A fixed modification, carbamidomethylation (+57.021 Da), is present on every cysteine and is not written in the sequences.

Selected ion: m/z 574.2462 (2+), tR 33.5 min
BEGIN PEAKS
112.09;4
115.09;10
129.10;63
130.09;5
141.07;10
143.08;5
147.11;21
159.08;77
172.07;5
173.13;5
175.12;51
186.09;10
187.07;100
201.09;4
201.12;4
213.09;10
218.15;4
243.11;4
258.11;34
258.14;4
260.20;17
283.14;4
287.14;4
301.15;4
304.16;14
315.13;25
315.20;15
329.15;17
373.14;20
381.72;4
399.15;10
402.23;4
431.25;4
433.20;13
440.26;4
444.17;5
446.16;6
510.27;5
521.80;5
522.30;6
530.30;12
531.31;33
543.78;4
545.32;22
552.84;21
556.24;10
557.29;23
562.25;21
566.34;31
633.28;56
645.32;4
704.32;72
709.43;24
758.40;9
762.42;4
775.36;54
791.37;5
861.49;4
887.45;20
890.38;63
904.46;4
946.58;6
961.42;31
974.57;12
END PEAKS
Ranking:
#1 DAADAAAEEER [very high]
Chemical formula: C44H70N14O22
Share of listed intensity explained: 57%
Precursor neutral mass: 1146.478 Da
Order not shown by the fragments: D1-A2
Annotated peaks: 112.09 Imm-R-NH3; 115.09 internal-AA-CO; 143.08 internal-AA; 159.08 a2; 175.12 y1; 187.07 b2; 201.09 internal-AE; 258.11 b3; 287.14 y2-NH3; 304.16 y2; 329.15 internal-AADA; 373.14 b4; 433.20 y3; 444.17 b5; 562.25 y4; 633.28 y5; 704.32 y6; 775.36 y7; 890.38 y8; 961.42 y9

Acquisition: The protease used was trypsin. The mass spectrometer used for acquisition was Q Exactive.